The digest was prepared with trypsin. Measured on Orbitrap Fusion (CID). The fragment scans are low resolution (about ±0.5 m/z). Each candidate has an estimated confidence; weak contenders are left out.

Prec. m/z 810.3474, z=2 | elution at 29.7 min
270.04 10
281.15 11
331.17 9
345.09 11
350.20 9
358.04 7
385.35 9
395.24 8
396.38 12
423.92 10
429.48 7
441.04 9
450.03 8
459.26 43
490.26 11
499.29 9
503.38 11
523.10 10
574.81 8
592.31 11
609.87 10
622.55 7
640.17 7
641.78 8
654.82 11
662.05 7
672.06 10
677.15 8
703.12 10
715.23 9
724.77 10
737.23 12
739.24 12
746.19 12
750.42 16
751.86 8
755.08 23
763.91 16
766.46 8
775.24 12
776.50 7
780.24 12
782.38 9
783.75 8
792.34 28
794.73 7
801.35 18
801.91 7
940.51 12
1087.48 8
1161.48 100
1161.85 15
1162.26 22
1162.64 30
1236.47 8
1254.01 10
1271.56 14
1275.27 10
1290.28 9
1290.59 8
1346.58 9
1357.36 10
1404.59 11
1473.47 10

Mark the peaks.
622.55  y6
737.23  y7 +D
1161.48  y11
1404.59  y14 +DGA
703.12  y14 2+
459.26  b5
1271.56  b13
1473.47  b15 +AM
441.04  b5-H2O
331.17  b3 or y3-H2O
801.35  prec-H2O 2+

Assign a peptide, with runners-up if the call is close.
* TNDGAPAQQDSADAMK	0.99

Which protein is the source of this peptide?
t-SNARE coiled-coil homology domain-containing protein (AB1Y20_003424, A0AB34JBK1), residues 180 to 195.

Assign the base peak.
Ion: y11. m/z: 1161.48. Corresponds to the last 11 residues (PAQQDSADAMK), charge 1+.

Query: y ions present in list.
y6, y7, y11 and y14.